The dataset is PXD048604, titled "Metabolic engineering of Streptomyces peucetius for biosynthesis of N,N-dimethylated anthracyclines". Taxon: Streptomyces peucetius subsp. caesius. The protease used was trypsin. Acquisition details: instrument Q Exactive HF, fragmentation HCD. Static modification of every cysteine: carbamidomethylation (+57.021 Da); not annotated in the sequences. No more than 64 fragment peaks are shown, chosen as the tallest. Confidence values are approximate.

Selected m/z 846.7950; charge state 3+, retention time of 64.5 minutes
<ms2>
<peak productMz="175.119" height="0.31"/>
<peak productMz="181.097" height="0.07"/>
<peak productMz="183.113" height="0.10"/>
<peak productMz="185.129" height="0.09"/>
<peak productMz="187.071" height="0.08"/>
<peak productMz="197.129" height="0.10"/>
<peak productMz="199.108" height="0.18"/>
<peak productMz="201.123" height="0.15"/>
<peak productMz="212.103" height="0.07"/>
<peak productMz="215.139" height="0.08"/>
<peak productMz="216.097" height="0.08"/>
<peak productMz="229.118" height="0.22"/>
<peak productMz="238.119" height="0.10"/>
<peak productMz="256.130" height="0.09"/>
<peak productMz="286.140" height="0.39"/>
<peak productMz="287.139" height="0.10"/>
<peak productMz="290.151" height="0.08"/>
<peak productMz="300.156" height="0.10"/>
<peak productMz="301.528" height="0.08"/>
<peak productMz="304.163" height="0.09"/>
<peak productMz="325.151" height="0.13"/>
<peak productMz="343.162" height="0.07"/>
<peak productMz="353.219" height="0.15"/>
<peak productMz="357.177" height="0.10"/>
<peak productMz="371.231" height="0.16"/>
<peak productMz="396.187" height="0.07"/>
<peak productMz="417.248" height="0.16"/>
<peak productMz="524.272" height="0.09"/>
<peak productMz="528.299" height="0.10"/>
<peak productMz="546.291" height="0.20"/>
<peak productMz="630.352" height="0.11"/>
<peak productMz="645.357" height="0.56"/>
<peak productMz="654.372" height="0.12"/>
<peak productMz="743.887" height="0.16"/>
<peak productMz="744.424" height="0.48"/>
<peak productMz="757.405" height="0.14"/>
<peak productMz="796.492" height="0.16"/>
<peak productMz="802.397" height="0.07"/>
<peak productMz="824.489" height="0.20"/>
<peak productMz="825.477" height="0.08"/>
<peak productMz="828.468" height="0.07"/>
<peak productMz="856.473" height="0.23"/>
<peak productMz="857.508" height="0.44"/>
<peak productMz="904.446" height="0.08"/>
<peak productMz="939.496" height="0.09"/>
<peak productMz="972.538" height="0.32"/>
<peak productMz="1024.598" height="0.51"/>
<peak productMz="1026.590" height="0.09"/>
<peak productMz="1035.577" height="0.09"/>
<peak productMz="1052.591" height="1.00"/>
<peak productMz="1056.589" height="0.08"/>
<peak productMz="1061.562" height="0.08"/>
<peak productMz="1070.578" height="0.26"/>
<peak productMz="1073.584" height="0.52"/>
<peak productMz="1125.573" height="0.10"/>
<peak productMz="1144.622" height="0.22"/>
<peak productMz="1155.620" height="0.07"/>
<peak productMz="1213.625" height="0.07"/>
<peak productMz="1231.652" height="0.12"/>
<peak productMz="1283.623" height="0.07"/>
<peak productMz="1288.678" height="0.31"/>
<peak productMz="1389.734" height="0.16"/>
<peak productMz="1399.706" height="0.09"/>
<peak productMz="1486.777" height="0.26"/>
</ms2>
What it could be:
- LDGIAMRVPVPTGSATDLVVELER - 0.99
Modifications: none; Molecular formula: C110H188N30O36S; Theoretical neutral mass: 2537.3523 Da; Intensity explained: 76%; Bonds covered: 19 of 23; Neutral mass: 2537.363 Da; Residues whose order the peaks leave open: L1-D2, A5-R7, P9-V10
Matched peaks:
175.119 y1
304.163 y2
417.248 y3
546.291 y4
645.357 y5
744.424 y6
857.508 y7
972.538 y8
1073.584 y9
1144.622 y10
1231.652 y11
1288.678 y12
1389.734 y13
1486.777 y14
743.887 y14(2+)
1070.578 y20(2+)
1155.620 y22(2+)
229.118 b2
286.140 b3
757.405 b7
856.473 b8
1052.591 b10
1061.562 b21(2+)
287.139 y2-NH3
528.299 y9-H2O(2+)
1035.577 b10-NH3
201.123 a2
1024.598 a10
181.097 internal PT-H2O
185.129 internal IA
197.129 internal VP
199.108 internal PT
216.097 internal GSA
238.119 internal PTG-H2O
256.130 internal PTG
343.162 internal PTGS
357.177 internal DGIA